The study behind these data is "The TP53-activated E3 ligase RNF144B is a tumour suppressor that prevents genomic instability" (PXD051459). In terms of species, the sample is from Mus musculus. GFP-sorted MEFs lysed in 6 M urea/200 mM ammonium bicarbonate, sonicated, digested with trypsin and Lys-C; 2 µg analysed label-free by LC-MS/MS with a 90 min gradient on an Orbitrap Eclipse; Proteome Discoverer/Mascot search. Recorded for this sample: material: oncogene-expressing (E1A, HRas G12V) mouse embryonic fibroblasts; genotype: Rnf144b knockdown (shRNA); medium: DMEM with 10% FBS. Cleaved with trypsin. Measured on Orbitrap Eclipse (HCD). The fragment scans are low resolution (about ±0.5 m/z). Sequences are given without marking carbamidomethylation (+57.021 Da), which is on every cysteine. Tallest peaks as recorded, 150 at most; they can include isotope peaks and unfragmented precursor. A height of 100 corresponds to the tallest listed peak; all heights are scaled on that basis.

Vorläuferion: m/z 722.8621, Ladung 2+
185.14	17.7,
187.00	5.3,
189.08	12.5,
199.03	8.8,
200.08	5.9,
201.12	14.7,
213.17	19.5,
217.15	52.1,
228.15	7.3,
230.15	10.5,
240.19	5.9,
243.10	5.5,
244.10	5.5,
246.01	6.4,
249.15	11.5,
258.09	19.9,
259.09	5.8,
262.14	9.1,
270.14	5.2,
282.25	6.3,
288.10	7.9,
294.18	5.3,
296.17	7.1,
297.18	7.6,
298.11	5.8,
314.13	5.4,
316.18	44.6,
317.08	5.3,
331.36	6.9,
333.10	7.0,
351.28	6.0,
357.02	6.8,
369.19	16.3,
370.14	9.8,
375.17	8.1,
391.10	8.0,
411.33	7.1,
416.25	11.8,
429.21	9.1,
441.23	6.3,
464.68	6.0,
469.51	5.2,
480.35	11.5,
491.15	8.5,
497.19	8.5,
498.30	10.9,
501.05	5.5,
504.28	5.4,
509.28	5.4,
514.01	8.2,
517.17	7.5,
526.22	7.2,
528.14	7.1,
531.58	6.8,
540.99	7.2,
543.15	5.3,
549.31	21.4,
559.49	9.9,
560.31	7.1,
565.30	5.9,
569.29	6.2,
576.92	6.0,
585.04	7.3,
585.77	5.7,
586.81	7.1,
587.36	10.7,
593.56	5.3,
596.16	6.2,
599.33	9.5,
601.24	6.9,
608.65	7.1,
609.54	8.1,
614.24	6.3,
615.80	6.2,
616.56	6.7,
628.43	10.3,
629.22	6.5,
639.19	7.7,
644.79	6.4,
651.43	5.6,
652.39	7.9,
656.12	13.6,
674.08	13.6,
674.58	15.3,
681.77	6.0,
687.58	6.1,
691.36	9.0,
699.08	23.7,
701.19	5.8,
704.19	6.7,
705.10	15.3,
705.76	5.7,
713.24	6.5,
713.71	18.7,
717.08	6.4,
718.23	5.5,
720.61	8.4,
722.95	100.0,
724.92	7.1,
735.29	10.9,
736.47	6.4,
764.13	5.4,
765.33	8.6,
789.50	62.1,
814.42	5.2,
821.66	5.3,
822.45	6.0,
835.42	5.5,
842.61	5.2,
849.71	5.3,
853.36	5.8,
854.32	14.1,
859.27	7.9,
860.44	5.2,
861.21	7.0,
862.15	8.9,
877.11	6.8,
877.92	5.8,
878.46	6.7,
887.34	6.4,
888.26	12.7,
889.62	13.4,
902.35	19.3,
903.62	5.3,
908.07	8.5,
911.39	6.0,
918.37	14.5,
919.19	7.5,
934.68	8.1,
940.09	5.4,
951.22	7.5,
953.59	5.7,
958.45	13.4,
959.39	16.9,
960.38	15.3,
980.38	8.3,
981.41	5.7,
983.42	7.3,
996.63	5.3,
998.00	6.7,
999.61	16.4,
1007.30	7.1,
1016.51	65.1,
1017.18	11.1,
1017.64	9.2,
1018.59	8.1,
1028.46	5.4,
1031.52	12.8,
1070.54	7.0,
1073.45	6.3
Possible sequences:
  SEVLNIDSPDLDK (confidence 99%)
Mods: none; Elemental formula: C61H101N15O25; Calculated mass: 1443.7093 Da; Bond coverage: 8 of 12; Source protein: tRNA wybutosine-synthesizing protein 5 (Tyw5, A2RSX7); Neutral mass: 1443.710 Da; Residues whose order the peaks leave open: S1-E2, D7-S8, P9-D10, D12-K13
Labelled peaks: 189.08 is a(2); 199.03 is b(2)-H2O; 217.15 is b(2); 262.14 is y(2); 288.10 is a(3); 316.18 is b(3); 375.17 is y(3); 411.33 is b(4)-H2O; 429.21 is b(4); 526.22 is b(5)-NH3; 543.15 is b(5); 587.36 is y(5); 789.50 is y(7); 902.35 is y(8); 1016.51 is y(9); 1070.54 is b(10)